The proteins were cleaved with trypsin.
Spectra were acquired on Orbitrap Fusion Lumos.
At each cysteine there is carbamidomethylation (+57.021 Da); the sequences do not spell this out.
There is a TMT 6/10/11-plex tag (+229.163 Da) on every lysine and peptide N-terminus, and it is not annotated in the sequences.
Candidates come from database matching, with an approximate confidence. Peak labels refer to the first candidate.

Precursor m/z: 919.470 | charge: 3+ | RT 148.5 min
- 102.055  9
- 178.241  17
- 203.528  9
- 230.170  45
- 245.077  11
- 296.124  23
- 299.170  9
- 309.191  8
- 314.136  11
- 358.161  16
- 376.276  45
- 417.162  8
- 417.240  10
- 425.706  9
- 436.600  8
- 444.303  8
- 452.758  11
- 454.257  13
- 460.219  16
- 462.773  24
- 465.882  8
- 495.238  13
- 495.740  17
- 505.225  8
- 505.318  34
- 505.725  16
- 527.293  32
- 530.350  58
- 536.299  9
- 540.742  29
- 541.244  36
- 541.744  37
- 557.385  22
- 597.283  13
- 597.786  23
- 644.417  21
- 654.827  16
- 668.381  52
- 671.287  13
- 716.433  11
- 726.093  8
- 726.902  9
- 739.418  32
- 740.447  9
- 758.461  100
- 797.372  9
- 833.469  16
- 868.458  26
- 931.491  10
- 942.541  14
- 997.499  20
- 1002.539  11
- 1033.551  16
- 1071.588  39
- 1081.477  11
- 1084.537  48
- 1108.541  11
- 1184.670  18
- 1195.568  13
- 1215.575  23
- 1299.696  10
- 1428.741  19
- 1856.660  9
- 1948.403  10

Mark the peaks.
376.28  y1
505.32  y2
668.38  y3
739.42  y4
868.46  y5
997.50  y6
1084.54  y7
1215.58  y8
444.30  b2
557.39  b3
644.42  b4
758.46  b5
942.54  b7
1071.59  b8
1184.67  b9
1299.70  b10
1428.74  b11
740.45  b5-H2O
245.08  int(DE)
296.12  int(PSE-H2O)
314.14  int(PSE)
358.16  int(ELD)
417.16  int(SEEA)
671.29  int(PSELDE)
102.06  imm. E
230.17  tag ion

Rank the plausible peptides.
ITLSNPSELDELMSEEAYEK
Estimated confidence: 99%

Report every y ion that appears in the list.
y1, y2, y3, y4, y5, y6, y7 and y8.

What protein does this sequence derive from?
Glycine cleavage system H protein (GCSH, A0ABI7WT39), residues 192 to 211.

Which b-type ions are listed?
b2, b3, b4, b5, b7, b8, b9, b10 and b11.

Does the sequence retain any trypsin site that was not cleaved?
Count: 0.